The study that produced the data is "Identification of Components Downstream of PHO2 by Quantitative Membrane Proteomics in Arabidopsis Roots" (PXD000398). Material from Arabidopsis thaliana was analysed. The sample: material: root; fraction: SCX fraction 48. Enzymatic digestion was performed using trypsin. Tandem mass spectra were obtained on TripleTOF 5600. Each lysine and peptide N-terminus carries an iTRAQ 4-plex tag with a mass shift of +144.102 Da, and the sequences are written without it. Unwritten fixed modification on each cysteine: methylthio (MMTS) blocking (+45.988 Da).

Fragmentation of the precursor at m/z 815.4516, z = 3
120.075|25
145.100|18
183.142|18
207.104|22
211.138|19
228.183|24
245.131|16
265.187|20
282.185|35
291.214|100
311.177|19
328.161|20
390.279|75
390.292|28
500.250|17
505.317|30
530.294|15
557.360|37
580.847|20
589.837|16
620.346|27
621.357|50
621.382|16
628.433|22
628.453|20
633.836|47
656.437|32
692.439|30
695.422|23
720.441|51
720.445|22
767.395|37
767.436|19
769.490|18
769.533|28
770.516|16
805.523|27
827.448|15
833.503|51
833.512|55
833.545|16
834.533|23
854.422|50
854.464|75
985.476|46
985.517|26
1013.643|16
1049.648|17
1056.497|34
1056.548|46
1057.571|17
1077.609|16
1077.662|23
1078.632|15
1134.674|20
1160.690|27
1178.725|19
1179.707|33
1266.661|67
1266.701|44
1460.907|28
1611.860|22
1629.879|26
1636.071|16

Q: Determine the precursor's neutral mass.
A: 2443.333 Da, i.e. (m/z − 1.00728) × 3.

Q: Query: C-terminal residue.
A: K = lysine.

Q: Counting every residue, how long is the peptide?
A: Its length is 18 residues.

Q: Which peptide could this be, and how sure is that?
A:
- KGM[Oxidation]VLPFTPLAMSFDDVK (confidence 99%)

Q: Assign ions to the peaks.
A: y1 = 291.214; y2 = 390.279; int(PLAMS) = 500.250; y3 = 505.317; b3-CH4SO = 557.360; b8-H2O^2 = 580.847; b8^2 = 589.837; y4 = 620.346; b3 = 621.357; y10^2 = 633.836; b4 = 720.441; y5 = 767.395; b5 = 833.512; y6 = 854.422; y7 = 985.476; y8 = 1056.497; b8-H2O = 1160.690; y10 = 1266.661